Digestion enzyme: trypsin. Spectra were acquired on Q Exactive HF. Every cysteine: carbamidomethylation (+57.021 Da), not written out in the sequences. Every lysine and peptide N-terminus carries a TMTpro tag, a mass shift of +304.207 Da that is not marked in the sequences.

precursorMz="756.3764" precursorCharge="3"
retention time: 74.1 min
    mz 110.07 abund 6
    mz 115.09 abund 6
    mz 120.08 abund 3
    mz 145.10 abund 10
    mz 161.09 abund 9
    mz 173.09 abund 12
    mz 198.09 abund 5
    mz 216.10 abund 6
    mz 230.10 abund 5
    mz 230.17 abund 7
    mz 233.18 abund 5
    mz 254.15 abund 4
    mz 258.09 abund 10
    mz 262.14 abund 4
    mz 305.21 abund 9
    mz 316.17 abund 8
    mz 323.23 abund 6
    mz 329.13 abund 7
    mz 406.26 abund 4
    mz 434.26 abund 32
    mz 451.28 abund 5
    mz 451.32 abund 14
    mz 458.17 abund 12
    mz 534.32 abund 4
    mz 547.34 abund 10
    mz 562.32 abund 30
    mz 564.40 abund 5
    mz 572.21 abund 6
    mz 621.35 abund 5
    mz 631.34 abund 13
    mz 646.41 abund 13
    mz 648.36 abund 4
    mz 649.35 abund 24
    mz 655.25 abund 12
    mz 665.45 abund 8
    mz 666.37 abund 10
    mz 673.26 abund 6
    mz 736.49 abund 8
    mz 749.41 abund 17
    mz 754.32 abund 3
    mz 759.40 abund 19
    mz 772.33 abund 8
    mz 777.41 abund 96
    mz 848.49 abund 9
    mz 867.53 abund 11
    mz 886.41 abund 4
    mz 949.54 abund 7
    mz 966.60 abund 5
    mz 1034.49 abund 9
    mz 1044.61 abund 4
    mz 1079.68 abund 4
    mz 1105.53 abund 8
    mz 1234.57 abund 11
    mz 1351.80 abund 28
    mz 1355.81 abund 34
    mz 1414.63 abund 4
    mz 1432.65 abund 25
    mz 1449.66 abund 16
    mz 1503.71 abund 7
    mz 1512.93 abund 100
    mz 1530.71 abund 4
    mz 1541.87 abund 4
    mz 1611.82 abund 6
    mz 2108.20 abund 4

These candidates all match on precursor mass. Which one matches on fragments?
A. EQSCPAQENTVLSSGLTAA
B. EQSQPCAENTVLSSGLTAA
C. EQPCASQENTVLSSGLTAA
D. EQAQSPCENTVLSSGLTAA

Answer: B (EQSQPCAENTVLSSGLTAA).

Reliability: confident, 99%
Peak annotations: 161.09 -> y2 | 262.14 -> y3 | 434.26 -> b1 | 562.32 -> b2 | 649.35 -> b3 | 777.41 -> b4 | 1034.49 -> b6 | 1105.53 -> b7 | 1234.57 -> b8 | 1449.66 -> b10 | 631.34 -> b3-H2O | 759.40 -> b4-H2O | 1530.71 -> b11-H2O | 406.26 -> a1 | 534.32 -> a2 | 621.35 -> a3 | 749.41 -> a4 | 329.13 -> int(PCA) | 458.17 -> int(PCAE) | 572.21 -> int(PCAEN) | 673.26 -> int(PCAENT) | 305.21 -> whole tag